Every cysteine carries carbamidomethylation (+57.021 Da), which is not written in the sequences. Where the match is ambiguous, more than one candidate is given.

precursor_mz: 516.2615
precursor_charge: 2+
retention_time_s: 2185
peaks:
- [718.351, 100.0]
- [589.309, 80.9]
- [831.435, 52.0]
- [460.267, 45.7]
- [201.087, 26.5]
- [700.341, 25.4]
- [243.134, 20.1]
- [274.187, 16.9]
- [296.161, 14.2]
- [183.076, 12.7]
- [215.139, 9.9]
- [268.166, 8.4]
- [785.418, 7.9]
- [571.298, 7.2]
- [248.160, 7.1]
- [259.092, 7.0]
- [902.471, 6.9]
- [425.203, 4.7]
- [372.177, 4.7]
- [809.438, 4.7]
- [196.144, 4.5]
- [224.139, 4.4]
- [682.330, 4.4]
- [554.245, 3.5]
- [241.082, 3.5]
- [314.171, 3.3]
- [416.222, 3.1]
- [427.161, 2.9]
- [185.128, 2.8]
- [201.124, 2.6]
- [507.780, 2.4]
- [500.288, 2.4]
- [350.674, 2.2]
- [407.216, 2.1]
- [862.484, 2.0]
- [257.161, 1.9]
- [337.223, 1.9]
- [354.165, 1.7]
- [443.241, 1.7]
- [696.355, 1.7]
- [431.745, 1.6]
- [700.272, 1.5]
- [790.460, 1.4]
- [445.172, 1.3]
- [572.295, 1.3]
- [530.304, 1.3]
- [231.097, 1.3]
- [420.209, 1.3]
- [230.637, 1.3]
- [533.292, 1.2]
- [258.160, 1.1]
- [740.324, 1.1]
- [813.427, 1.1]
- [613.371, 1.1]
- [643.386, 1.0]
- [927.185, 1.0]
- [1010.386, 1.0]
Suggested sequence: EALEEWVR
Reliability: 0.99
Calculated mass: 1030.5084 Da
Precursor mass error: +0.1 ppm
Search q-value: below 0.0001
Source protein: MICOS complex subunit (CTHT_0053080, G0SDV0)
Protein positions: 254-261
Observed mass: 1030.508 Da
Residues the ladder does not order: V7-R8
Fragment ions: 183.076 b(2)-H2O | 185.128 internal-AL | 201.087 b(2) | 215.139 internal-LE-CO | 231.097 internal-EE-CO | 241.082 internal-EE-H2O | 243.134 internal-LE | 257.161 y(2)-NH3 | 259.092 internal-EE | 274.187 y(2) | 296.161 b(3)-H2O | 314.171 b(3) | 350.674 y(5)-H2O(2+) | 354.165 internal-LEE-H2O | 372.177 internal-LEE | 407.216 y(6)-H2O(2+) | 416.222 y(6)(2+) | 425.203 b(4)-H2O | 427.161 internal-EEW-H2O | 443.241 y(3)-NH3 | 445.172 internal-EEW | 460.267 y(3) | 554.245 b(5)-H2O | 571.298 y(4)-H2O | 589.309 y(4) | 700.341 y(5)-H2O | 718.351 y(5) | 740.324 b(6)-H2O | 813.427 y(6)-H2O | 831.435 y(6) | 902.471 y(7)

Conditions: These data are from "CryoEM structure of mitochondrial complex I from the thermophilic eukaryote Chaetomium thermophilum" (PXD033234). Sample organism: Thermochaetoides thermophila. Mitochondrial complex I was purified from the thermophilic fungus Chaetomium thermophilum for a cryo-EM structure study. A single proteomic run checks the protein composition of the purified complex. Experimental condition: material: purified mitochondrial complex I. Digestion was done with trypsin. The peptide ions were fragmented by HCD; the mass spectrometer was Orbitrap Fusion Lumos.